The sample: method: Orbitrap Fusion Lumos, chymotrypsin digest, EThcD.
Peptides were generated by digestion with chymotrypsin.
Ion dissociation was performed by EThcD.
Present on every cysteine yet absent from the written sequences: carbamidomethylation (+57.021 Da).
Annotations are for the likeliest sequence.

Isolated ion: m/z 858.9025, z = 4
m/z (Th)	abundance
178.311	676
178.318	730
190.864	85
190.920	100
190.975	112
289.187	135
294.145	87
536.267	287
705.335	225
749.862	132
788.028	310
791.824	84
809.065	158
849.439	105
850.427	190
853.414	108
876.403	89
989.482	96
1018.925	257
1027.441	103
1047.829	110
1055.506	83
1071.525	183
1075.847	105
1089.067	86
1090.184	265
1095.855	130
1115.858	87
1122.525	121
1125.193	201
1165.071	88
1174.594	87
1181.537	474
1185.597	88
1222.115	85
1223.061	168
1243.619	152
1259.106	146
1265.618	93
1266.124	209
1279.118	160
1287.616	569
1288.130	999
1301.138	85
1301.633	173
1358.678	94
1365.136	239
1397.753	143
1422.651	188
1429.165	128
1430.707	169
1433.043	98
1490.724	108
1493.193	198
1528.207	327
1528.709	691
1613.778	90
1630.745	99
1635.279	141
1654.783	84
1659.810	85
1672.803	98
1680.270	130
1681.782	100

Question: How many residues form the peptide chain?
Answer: Peptide length = 30 residues.

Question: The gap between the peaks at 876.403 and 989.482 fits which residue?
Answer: The interval measures 113.079 and matches leucine or isoleucine (L/I), residue mass 113.084.

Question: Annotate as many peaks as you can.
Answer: 1181.537 = y20^2, 788.028 = y20^3, 1287.616 = y22^2 +LV, 791.824 = z13^2, 1018.925 = z17^2, 1223.061 = z21^2, 853.414 = z22^3 +L, 1365.136 = z24^2 +NG, 1429.165 = z25^2 +Q, 1493.193 = z26^2 +Q, 1115.858 = z29^3 +SIC, 1071.525 = b10, 289.187 = c3 +ASI, 705.335 = c6 +CQQ, 876.403 = c8 +NG, 989.482 = c9 +L, 1185.597 = c11 +VP, 1397.753 = c13 +IV, 1243.619 = c23^2, 1301.138 = c24^2 +D, 1490.724 = c27^2 +LEH, 1090.184 = c29^3 +CQ, 1301.633 = c24^2+i

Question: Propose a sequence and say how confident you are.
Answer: ASICQQNGLVPIVEPEVIPDGDHDLEHCQY, 99%

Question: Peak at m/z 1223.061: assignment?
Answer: m/z 1223.061 is identified as z21^2, representing the last 21 residues (VPIVEPEVIPDGDHDLEHCQY), charge 2+.

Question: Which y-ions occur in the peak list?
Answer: y20 and y22.